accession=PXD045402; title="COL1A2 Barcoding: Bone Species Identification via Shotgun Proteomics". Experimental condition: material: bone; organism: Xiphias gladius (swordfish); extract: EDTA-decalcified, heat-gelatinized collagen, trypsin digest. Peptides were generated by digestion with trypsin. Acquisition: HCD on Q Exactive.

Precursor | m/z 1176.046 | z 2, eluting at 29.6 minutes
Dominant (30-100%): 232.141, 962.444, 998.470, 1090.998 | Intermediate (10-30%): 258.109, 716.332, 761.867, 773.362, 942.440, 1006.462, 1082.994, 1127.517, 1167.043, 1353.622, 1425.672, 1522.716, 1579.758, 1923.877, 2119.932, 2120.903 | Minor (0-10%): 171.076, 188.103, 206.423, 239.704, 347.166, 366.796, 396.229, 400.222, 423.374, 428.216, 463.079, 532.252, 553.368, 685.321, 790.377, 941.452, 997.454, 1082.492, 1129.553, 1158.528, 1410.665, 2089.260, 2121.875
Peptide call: GLP[Oxidation]GSP[Oxidation]GSSGPP[Oxidation]GKEGPAGPSGQDGR (favoured, 70%); or anything else (outside chance, 30%)
Measured neutral mass: 2350.077 Da
Marked peaks: 171.076 is internal-P[Oxidation]G, 232.141 is y2, 258.109 is internal-P[Oxidation]GS, 347.166 is y3, 400.222 is a5, 428.216 is b5, 532.252 is y5, 685.321 is b8, 716.332 is y7, 761.867 is y16 2+, 773.362 is y8, 790.377 is y17 2+, 941.452 is y10, 962.444 is y21 2+, 997.454 is y22-NH3 2+, 998.470 is y11, 1082.492 is y24-NH3 2+, 1082.994 is y24-NH3 2+ isotope, 1090.998 is y24 2+, 1127.517 is y12, 1167.043 is prec-H2O 2+, 1353.622 is b15, 1410.665 is b16, 1425.672 is y15, 1522.716 is y16, 1579.758 is y17, 1923.877 is y21, 2119.932 is b24